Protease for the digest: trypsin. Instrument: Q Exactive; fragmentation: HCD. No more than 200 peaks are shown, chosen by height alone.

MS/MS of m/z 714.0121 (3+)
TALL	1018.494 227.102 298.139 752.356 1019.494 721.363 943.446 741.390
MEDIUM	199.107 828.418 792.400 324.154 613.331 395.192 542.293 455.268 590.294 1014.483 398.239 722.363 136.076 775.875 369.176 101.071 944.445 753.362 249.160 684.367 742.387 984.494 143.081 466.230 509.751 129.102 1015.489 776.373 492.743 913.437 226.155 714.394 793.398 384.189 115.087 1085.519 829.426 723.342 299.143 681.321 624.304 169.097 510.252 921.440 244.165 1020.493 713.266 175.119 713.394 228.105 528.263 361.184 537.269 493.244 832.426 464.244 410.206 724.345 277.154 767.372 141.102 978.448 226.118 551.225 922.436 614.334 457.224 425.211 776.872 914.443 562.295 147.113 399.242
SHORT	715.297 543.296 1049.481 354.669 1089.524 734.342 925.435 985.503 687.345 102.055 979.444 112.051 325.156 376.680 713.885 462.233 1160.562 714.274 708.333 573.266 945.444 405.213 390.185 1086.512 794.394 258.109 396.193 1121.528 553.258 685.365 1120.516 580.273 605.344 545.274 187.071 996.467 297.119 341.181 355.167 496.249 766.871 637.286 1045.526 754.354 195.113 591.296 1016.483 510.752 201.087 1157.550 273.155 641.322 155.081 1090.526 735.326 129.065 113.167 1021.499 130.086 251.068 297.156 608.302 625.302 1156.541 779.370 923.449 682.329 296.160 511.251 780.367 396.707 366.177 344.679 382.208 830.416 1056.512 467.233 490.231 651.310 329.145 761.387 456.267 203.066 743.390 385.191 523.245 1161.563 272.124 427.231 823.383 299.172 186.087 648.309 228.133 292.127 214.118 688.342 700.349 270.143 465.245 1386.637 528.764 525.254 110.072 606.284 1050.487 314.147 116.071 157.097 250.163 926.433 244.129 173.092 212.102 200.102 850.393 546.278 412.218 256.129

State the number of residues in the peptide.
Length: 24 residues.

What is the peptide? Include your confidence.
LYQGGAPPEAAAADSGAASGPGPK
Probability: 0.99

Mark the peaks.
  101.071 immonium Q
  102.055 immonium E
  129.102 y1-H2O
  130.086 y1-NH3
  136.076 immonium Y
  147.113 y1
  186.087 internal GGA
  200.102 internal GAA
  212.102 internal GPG
  214.118 internal AAA
  226.118 internal GAP
  226.155 y2-H2O
  228.133 y5^2+
  244.165 y2
  249.160 a2
  250.163 a2 iso1
  258.109 internal AAD
  272.124 internal EAA
  277.154 b2
  298.139 internal PEA
  299.143 internal PEA iso1
  314.147 internal QGGA
  324.154 internal PPE
  325.156 internal PPE iso1
  329.145 internal AAAD
  369.176 internal PEAA
  395.192 internal APPE
  396.193 internal APPE iso1
  398.239 y4
  399.242 y4 iso1
  405.213 b3
  462.233 b4
  466.230 internal PPEAA
  467.233 internal PPEAA iso1
  511.251 internal PEAAAA
  537.269 internal PPEAAA
  542.293 y6
  543.296 y6 iso1
  562.295 a6
  573.266 b6-NH3
  590.294 b6
  591.296 b6 iso1
  613.331 y7
  614.334 y7 iso1
  684.367 y8
  685.365 y8 iso1
  687.345 b7
  708.333 p-NH3^3+
  741.390 y9
  742.387 y9 iso1
  743.390 y9 iso2
  766.871 y18-H2O^2+
  767.372 b8-NH3
  775.875 y18^2+
  776.373 y18^2+ iso1
  776.872 y18^2+ iso2
  828.418 y10
  829.426 y10 iso1
  913.437 b9
  914.443 b9 iso1
  925.435 y11-H2O
  926.433 y11-H2O iso1
  943.446 y11
  944.445 y11 iso1
  945.444 y11 iso2
  996.467 y12-H2O
  1014.483 y12
  1015.489 y12 iso1
  1016.483 y12 iso2
  1085.519 y13

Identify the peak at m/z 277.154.
m/z: 277.154 | Ion: b2 | Description: the first 2 residues (LY), charge 1+

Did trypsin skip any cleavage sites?
It has none.

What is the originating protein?
Heat shock protein 70 (D9Q98_002598, A9XHZ1), residues 614 to 637; the same sequence is also encoded elsewhere (other genes: 1).

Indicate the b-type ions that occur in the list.
b2, b3, b4, b6, b7 and b9.